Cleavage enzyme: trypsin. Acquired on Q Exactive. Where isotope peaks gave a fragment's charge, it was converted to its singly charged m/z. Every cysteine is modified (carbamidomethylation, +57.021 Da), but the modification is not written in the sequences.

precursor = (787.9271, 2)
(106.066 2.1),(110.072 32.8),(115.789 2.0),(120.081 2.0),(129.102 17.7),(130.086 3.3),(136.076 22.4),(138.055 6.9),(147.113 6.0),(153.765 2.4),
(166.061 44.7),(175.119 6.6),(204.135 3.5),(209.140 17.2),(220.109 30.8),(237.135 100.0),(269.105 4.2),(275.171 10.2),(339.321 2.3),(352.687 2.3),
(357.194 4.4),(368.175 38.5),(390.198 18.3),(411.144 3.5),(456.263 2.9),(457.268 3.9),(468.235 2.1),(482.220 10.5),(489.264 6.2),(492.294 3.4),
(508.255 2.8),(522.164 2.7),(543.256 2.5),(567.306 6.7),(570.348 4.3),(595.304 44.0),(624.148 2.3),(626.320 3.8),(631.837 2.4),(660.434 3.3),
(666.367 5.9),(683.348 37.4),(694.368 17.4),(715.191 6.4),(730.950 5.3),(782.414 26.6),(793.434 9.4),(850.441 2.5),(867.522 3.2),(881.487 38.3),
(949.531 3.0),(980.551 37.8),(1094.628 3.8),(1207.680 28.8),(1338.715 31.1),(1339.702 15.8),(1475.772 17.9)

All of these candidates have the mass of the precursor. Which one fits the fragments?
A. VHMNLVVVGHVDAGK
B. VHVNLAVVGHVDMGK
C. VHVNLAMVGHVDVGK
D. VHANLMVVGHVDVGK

Candidate A. Matches (b and y ions) = 20 for A, 5 for B, 5 for C and 5 for D.

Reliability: 0.99
Assigned peaks:
m/z 147.113: y(1)
m/z 204.135: y(2)
m/z 275.171: y(3)
m/z 390.198: y(4)
m/z 489.264: y(5)
m/z 626.320: y(6)
m/z 683.348: y(7)
m/z 782.414: y(8)
m/z 881.487: y(9)
m/z 980.551: y(10)
m/z 1207.680: y(12)
m/z 1338.715: y(13)
m/z 1475.772: y(14)
m/z 237.135: b(2)
m/z 368.175: b(3)
m/z 482.220: b(4)
m/z 595.304: b(5)
m/z 694.368: b(6)
m/z 793.434: b(7)
m/z 949.531: b(9)
m/z 129.102: y(1)-H2O
m/z 130.086: y(1)-NH3
m/z 209.140: a(2)
m/z 567.306: a(5)
m/z 269.105: int. HM
m/z 110.072: imm. H